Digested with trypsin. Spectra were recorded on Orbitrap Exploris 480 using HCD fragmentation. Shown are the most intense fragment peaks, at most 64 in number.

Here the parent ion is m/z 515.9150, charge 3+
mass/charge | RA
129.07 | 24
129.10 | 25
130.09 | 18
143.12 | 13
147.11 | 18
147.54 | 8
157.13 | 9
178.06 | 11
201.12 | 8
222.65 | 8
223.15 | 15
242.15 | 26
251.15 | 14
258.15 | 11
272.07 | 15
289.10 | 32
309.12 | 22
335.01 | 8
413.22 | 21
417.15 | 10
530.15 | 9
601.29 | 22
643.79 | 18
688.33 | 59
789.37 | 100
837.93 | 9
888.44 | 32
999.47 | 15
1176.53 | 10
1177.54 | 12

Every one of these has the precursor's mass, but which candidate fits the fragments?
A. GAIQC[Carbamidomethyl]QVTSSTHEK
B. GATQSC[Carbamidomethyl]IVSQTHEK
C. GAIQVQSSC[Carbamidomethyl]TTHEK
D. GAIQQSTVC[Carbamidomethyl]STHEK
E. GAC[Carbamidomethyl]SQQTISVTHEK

Option A.

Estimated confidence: near certain
Interpreted peaks:
b2+ 129.07
y1-H2O+ 129.10
y1-NH3+ 130.09
y1+ 147.11
VT internal 201.12
b3+ 242.15
y2-H2O+ 258.15
QC[Carbamidomethyl] internal 289.10
y3+ 413.22
QC[Carbamidomethyl]Q internal 417.15
y5+ 601.29
y11-H2O++ 643.79
y6+ 688.33
y7+ 789.37
y8+ 888.44
y9-NH3+ 999.47
y10+ 1176.53
y10+ 13C 1177.54